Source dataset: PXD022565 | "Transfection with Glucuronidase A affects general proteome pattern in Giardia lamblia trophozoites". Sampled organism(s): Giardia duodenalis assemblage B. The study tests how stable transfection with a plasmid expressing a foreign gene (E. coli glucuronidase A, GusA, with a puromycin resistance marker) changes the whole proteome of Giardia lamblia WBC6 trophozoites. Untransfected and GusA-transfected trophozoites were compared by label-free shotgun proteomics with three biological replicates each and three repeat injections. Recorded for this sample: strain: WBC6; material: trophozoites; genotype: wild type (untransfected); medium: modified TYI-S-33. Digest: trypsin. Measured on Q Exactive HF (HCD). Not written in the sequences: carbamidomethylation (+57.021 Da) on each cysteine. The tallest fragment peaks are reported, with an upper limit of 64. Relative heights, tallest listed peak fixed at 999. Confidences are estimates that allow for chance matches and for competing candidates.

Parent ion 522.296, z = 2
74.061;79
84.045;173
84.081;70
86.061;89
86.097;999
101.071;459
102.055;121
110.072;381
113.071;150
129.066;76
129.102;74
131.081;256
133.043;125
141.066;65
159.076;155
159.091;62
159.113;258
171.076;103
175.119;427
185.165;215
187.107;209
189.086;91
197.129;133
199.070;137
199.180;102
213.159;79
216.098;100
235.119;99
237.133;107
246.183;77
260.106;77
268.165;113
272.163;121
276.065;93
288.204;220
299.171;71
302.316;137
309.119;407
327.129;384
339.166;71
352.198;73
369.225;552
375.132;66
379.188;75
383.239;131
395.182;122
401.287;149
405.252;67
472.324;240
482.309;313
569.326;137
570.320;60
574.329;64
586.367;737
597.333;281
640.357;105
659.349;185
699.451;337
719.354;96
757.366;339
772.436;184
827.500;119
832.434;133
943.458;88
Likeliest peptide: ESQINAIIR (high, 99%)
Calculated mass: 1042.5771 Da
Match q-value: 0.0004
Order taken from the database: E1-Q3
What each peak is:
ion	m/z
y1	175.119
y2	288.204
y3	401.287
y4	472.324
y5	586.367
y6	699.451
b2-H2O	199.070
b3-H2O	327.129
a1	102.055
a2	189.086
internal INA	299.171
immonium E-H2O	84.045
immonium L/I	86.097
immonium Q	101.071
Likely also present: VSVCDIPPR [z=2] - b2 187.107, y3 369.225, y4 482.309, y5 597.333, y6 757.366